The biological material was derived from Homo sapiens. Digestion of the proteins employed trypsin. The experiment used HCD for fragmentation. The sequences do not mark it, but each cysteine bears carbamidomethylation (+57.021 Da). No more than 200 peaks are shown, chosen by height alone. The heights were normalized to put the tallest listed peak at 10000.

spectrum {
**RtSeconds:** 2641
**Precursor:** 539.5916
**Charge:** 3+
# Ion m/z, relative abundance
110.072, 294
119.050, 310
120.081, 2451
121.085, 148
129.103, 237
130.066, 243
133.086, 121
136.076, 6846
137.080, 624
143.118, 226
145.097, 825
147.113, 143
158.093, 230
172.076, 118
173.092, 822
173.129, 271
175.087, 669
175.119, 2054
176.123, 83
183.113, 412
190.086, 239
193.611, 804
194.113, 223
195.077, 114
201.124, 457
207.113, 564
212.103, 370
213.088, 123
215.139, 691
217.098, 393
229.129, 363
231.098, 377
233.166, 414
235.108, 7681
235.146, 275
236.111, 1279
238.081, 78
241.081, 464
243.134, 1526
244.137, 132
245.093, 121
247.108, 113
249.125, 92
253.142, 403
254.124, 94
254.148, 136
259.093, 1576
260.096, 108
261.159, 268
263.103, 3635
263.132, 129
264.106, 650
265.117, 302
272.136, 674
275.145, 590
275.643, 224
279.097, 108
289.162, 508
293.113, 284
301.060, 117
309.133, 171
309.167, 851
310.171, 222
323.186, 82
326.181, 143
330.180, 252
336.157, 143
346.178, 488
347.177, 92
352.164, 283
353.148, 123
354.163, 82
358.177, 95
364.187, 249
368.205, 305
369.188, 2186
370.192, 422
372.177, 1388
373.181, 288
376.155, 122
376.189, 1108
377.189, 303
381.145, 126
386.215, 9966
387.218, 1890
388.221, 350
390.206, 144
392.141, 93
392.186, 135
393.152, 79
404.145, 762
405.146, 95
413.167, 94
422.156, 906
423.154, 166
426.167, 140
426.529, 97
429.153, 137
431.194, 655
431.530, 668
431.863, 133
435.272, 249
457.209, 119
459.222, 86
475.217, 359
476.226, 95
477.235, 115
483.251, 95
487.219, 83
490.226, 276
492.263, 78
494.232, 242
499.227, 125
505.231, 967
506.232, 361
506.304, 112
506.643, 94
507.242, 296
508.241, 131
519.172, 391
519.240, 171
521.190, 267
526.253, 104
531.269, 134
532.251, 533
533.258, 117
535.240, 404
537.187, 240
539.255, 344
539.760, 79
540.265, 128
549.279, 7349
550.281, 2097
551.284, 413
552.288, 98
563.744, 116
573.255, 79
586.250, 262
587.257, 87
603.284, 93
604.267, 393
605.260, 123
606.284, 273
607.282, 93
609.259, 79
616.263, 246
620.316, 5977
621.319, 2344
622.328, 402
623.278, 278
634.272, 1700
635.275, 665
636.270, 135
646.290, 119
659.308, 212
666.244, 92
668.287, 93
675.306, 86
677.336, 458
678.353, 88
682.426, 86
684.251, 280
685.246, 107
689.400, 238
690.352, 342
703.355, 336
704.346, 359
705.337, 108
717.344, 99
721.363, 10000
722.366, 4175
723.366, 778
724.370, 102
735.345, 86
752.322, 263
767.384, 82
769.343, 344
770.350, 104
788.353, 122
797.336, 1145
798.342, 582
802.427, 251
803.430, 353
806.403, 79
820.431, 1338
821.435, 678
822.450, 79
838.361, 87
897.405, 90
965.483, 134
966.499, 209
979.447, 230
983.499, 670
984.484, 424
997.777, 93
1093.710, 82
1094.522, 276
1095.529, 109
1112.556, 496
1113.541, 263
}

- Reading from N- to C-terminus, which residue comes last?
  The residue is arginine (R).

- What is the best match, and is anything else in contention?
  1. DFIEEYVTAYPNR	99%

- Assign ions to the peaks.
  175.119 y(1), 289.162 y(2), 386.215 y(3), 193.611 y(3)^2, 549.279 y(4), 275.145 y(4)^2, 620.316 y(5), 721.363 y(6), 820.431 y(7), 983.499 y(8), 263.103 b(2), 376.189 b(3), 505.231 b(4), 634.272 b(5), 797.336 b(6), 158.093 y(1)-NH3, 272.136 y(2)-NH3, 368.205 y(3)-H2O, 369.188 y(3)-NH3, 531.269 y(4)-H2O, 532.251 y(4)-NH3, 603.284 y(5)-NH3, 703.355 y(6)-H2O, 802.427 y(7)-H2O, 965.483 y(8)-H2O, 483.251 y(8)-H2O^2, 1094.522 y(9)-H2O, 245.093 b(2)-H2O, 358.177 b(3)-H2O, 487.219 b(4)-H2O, 616.263 b(5)-H2O, 979.447 b(8)-H2O, 235.108 a(2), 477.235 a(4), 769.343 a(6), 145.097 internal TA-CO, 173.092 internal TA, 173.129 internal VT-CO, 183.113 internal VT-H2O, 201.124 internal VT, 212.103 internal PN, 215.139 internal IE-CO, 231.098 internal EE-CO, 233.166 internal FI-CO, 241.081 internal EE-H2O, 243.134 internal IE, 259.093 internal EE, 261.159 internal FI, 265.117 internal EY-CO, 293.113 internal EY, 336.157 internal TAY, 346.178 internal YVT-H2O, 364.187 internal YVT, 372.177 internal IEE, 404.145 internal EEY-H2O, 422.156 internal EEY, 535.240 internal IEEY, 120.081 imm F, 136.076 imm Y, 121.085 imm F+i, 137.080 imm Y+i, 176.123 y(1)+i, 194.113 y(3)^2+i, 236.111 a(2)+i, 244.137 internal IE+i, 260.096 internal EE+i, 264.106 b(2)+i, 275.643 y(4)^2+i, 370.192 y(3)-NH3+i, 373.181 internal IEE+i, 377.189 b(3)+i, 387.218 y(3)+i, 388.221 y(3)+2i, 405.146 internal EEY-H2O+i, 506.232 b(4)+i, 533.258 y(4)-NH3+i, 550.281 y(4)+i, 551.284 y(4)+2i, 552.288 y(4)+3i, 621.319 y(5)+i, 622.328 y(5)+2i, 635.275 b(5)+i, 722.366 y(6)+i, 723.366 y(6)+2i, 724.370 y(6)+3i, 770.350 a(6)+i, 798.342 b(6)+i, 821.435 y(7)+i, 1095.529 y(9)-H2O+i